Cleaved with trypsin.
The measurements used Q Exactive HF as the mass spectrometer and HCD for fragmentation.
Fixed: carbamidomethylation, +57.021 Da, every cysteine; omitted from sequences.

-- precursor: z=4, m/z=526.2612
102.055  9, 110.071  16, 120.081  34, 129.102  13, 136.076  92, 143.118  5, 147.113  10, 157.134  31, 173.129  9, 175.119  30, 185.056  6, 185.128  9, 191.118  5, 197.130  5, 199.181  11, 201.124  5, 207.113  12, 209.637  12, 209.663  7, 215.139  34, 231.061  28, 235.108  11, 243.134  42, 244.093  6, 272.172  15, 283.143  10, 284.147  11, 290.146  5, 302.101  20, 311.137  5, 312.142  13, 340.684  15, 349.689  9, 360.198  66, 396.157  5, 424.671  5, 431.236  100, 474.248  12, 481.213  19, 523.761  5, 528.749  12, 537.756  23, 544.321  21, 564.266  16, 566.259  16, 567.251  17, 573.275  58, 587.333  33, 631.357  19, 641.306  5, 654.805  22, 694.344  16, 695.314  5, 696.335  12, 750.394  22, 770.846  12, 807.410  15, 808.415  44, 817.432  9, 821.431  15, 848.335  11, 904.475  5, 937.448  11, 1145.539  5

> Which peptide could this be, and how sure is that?
EM[Oxidation]EHPAHILAYYSLAGQR (0.90)

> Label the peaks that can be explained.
[(175.119, "y1"), (360.198, "y3"), (431.236, "y4"), (544.321, "y5"), (631.357, "y6"), (848.335, "b7"), (424.671, "b7^2"), (481.213, "b8^2"), (537.756, "b9^2"), (1145.539, "b10"), (573.275, "b10^2"), (654.805, "b11^2"), (528.749, "b9-H2O^2"), (564.266, "b10-H2O^2"), (770.846, "b13-H2O^2"), (102.055, "a1"), (157.134, "internal LA-CO"), (173.129, "internal SL-CO"), (185.128, "internal LA"), (201.124, "internal SL"), (207.113, "internal AY-CO"), (235.108, "internal AY"), (110.071, "Imm-H"), (136.076, "Imm-Y")]